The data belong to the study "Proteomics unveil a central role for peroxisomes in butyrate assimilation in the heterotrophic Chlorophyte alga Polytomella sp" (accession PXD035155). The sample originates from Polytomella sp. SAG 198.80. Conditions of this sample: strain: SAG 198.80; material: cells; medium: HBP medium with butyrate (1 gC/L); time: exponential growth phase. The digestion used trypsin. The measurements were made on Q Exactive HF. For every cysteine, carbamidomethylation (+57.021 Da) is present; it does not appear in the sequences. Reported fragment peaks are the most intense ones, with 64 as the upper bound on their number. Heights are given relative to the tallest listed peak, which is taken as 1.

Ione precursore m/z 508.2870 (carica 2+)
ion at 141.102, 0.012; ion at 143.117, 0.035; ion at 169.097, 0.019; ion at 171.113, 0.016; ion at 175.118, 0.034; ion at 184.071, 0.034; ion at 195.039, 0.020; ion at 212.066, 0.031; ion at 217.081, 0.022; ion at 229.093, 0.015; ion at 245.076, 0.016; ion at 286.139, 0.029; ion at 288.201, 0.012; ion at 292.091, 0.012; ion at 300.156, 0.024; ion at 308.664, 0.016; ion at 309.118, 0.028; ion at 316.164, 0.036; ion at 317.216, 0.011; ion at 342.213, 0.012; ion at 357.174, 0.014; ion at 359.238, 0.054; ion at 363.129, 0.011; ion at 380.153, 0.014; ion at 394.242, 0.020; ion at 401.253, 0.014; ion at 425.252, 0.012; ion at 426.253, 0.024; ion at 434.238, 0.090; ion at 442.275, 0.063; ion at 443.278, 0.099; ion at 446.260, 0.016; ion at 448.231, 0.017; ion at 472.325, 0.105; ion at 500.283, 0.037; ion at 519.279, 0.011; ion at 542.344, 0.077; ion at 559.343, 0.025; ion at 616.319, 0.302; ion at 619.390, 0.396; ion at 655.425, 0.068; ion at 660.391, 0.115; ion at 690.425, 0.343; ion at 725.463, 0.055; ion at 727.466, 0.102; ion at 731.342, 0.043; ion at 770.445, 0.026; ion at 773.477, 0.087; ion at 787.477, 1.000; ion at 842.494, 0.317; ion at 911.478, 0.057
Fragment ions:
- y1 +R, 175.118
- y2 +L, 288.201
- y3 +A, 359.238
- y4 +I, 472.325
- y5 +F, 619.390
- y6 +A, 690.425
- y7 +P, 787.477
- y7++, 394.242
- b2 +NN, 229.093
- y3-NH3, 342.213
- y7-NH3, 770.445
- b2-NH3, 212.066
- b3-NH3, 309.118
- b4-NH3, 380.153
- internal PA-CO, 141.102
- internal PA, 169.097
- internal PAF, 316.164
- internal PAFIA, 500.283
Peptide: NNPAFIALR - 99%
Molecular formula: C46H74N14O12; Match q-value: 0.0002; Observed mass: 1014.559 Da; Order not fixed by the main ion series: none